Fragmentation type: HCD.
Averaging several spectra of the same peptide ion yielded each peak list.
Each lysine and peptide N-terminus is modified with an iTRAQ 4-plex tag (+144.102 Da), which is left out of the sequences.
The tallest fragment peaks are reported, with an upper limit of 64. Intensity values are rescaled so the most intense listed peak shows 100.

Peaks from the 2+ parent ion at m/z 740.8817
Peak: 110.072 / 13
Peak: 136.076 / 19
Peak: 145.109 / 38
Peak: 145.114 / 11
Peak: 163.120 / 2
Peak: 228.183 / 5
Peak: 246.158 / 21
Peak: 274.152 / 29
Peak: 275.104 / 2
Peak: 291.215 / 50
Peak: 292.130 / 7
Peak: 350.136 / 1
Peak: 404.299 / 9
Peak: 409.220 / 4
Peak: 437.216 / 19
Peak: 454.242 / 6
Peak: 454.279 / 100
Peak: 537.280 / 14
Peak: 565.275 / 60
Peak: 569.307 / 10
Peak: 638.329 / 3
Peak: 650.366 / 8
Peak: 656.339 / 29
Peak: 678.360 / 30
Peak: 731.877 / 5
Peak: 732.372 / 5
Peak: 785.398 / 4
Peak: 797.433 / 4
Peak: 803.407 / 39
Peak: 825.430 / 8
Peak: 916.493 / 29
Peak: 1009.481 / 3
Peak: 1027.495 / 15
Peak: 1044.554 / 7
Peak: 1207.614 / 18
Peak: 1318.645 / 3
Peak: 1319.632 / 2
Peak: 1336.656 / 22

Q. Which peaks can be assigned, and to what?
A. 291.215 (y1); 454.279 (y2); 569.307 (y3); 656.339 (y4); 803.407 (y5); 916.493 (y6); 1044.554 (y7); 1207.614 (y8); 274.152 (b1); 437.216 (b2); 565.275 (b3); 678.360 (b4); 825.430 (b5); 1027.495 (b7); 638.329 (y4-H2O); 785.398 (y5-H2O); 1009.481 (b7-H2O); 246.158 (a1); 409.220 (a2); 537.280 (a3); 650.366 (a4); 797.433 (a5); 731.877 (precursor-H2O++); 732.372 (precursor-NH3++); 292.130 (int. YQ); 350.136 (int. FSD); 136.076 (immonium Y); 145.109 (cleaved tag)

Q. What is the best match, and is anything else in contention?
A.
#1 EYQLFSDYK	almost certain, 99%

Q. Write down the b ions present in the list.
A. b1, b2, b3, b4, b5 and b7.

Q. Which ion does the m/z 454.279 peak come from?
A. The m/z 454.279 peak is y2, meaning the last 2 residues (YK), charge 1+.

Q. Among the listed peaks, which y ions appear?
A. y1, y2, y3, y4, y5, y6, y7 and y8.